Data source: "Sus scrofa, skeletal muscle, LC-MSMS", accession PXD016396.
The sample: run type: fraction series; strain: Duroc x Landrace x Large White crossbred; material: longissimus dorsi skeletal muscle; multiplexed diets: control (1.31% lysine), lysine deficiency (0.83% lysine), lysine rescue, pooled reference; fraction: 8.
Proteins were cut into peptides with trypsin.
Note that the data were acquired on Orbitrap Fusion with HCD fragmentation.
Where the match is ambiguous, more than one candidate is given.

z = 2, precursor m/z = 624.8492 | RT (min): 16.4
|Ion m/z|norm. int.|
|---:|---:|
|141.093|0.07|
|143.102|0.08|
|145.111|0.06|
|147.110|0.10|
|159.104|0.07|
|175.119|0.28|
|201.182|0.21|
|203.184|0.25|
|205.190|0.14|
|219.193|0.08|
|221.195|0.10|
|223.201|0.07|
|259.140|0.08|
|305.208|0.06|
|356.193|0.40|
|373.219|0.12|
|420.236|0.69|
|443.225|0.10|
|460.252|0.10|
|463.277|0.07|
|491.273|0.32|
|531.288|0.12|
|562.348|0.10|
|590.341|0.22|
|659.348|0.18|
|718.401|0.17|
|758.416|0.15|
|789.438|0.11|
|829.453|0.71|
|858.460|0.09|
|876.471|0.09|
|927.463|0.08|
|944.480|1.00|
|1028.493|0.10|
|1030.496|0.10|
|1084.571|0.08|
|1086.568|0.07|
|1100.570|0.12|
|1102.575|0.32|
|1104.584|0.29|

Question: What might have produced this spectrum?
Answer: [iTRAQ8plex]-DAVQASPTR
Reliability: fairly high, 90%
Next best: none

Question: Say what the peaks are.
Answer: 175.119 (y1), 373.219 (y3), 460.252 (y4), 531.288 (y5), 659.348 (y6), 758.416 (y7), 829.453 (y8), 420.236 (b1), 491.273 (b2), 590.341 (b3), 718.401 (b4), 789.438 (b5), 876.471 (b6), 259.140 (y2-NH3), 356.193 (y3-NH3), 443.225 (y4-NH3), 858.460 (b6-H2O), 463.277 (a2), 562.348 (a3)

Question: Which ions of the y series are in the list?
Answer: y1, y3, y4, y5, y6, y7 and y8.

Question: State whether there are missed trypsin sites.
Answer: No missed sites.

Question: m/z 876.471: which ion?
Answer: m/z 876.471, ion b6, the first 6 residues (DAVQAS), charge 1+.

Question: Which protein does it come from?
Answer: IgM (A0A480QMR6), residues 196 to 204; it is shared, with other genes numbering 5.